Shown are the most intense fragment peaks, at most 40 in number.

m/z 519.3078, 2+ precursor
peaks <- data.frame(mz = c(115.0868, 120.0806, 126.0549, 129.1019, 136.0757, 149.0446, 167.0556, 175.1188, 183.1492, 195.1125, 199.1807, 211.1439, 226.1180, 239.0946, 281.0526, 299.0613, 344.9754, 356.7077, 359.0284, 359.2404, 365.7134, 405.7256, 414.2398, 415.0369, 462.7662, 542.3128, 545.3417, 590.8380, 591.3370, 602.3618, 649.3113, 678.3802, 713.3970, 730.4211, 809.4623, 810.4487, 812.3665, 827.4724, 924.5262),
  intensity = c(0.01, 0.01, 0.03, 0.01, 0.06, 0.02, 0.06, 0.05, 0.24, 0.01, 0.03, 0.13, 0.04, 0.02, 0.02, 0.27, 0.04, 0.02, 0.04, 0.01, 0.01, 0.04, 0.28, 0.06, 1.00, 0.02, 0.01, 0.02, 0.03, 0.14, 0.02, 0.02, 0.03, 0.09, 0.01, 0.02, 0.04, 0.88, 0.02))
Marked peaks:
ion	m/z
y1 +R	175.1188
y3 +LA	359.2404
y5 +SV	545.3417
y6 +G	602.3618
y7 +Q	730.4211
y7²⁺	365.7134
y8 +P	827.4724
y8²⁺	414.2398
y9 +P	924.5262
y9²⁺	462.7662
b2 +LP	211.1439
y7-NH3	713.3970
y7-H2O²⁺	356.7077
y8-H2O	809.4623
y8-NH3	810.4487
y8-NH3²⁺	405.7256
a2	183.1492
int(PP)	195.1125
int(PQ)	226.1180
Rank 1: LPPQGSVLAR [99%]
Modified residues: none; Molecular formula: C46H80N14O13; Monoisotopic mass: 1036.6029 Da; Explained intensity: 79%; Measured neutral mass: 1036.601 Da

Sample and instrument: The origin of the sample is Homo sapiens. Ions fragmented via HCD.